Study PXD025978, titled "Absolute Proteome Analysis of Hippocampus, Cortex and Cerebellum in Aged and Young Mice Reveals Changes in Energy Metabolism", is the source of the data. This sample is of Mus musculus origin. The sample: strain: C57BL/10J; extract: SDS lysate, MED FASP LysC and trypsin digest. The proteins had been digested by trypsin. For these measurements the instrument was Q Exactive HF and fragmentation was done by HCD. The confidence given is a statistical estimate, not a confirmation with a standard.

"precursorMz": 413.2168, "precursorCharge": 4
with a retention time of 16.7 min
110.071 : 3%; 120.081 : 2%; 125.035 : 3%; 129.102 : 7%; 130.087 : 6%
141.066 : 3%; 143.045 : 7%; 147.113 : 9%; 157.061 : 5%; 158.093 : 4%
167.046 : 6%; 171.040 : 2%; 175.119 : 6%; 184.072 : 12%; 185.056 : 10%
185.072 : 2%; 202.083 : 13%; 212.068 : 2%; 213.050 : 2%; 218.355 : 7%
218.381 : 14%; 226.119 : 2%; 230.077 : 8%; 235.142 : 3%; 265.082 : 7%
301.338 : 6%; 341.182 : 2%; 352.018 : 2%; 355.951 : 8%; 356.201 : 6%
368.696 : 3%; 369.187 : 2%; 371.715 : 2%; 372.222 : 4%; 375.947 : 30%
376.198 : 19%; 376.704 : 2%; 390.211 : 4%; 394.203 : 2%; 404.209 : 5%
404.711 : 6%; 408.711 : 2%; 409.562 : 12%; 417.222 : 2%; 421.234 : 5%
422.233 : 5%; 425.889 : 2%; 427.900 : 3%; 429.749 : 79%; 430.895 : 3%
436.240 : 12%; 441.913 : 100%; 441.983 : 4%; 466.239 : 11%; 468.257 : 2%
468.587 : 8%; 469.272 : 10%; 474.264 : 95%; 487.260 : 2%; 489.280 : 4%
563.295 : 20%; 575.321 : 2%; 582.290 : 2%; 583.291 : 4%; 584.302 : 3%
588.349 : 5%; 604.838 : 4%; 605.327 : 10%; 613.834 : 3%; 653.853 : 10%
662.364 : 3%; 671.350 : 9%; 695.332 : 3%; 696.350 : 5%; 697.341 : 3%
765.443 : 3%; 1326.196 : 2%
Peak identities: y12+++ (441.913), y13+++ (474.264), y8++ (429.749), internal PPPRD (563.295), a2 (202.083), y11+++ (409.562), internal PPRD (466.239), y12-NH3++ (653.853), y11-NH3++ (605.327), y13++++ (355.951), b2 (230.077), y13++++ M+1 (356.201), y1 (175.119), y6 (588.349), y8-NH3++ (421.234), y5 (489.280), y4 (390.211), y1-NH3 (158.093), y11-H2O++ (604.838), y12++ (662.364), y11++ (613.834), y9++ (487.260), internal PRD (369.187), parent-H2O++++ (408.711), b2-NH3 (213.050), b2-H2O (212.068)
First choice: NDPPPRDNRVVGSAR, very high
Elemental formula: C67H112N26O23; Calculated mass: 1648.8394 Da; Mass error: -0.8 ppm; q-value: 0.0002; Source protein: Kinesin-like protein KIF2A (Kif2a, P28740); Location: 102-116; Species: Mus musculus